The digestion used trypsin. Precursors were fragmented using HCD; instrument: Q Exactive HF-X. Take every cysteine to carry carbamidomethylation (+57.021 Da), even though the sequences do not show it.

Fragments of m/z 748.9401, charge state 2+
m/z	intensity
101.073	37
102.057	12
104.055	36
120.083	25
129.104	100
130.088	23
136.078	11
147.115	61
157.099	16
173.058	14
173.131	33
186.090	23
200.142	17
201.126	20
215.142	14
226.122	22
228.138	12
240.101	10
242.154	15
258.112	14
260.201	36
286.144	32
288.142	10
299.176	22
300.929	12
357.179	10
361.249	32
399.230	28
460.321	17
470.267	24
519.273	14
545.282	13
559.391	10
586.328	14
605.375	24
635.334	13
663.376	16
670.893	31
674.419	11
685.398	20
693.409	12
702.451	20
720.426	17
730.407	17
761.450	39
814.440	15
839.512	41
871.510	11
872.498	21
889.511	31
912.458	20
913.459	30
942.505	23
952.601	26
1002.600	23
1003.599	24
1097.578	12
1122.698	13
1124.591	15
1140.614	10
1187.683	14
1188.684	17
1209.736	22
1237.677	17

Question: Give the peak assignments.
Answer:
- y_1, 147.115
- y_2, 260.201
- y_6, 702.451
- y_7, 839.512
- y_8, 952.601
- y_10, 1122.698
- y_11, 1209.736
- y_11(2+), 605.375
- y_12(2+), 670.893
- y_13(2+), 720.426
- b_2, 157.099
- b_3, 288.142
- b_6, 545.282
- b_11, 1124.591
- b_12, 1237.677
- y_1-NH3, 130.088
- a_2, 129.104
- E immonium, 102.057
- M immonium, 104.055

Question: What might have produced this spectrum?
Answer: GVMSGLIHSELLLK
Conf.: firm, 99%
Probable second peptide in the scan: SLKEQVEQLGQLQSDVVTLK (3+), giving b_2 201.126, y_3 361.249, y_4 460.321, y_5 559.391, b_5 586.328, y_6 674.419, b_6 685.398, y_7 761.450, b_7 814.440, y_8 889.511, b_8 942.505, y_9 1002.600, y_11 1187.683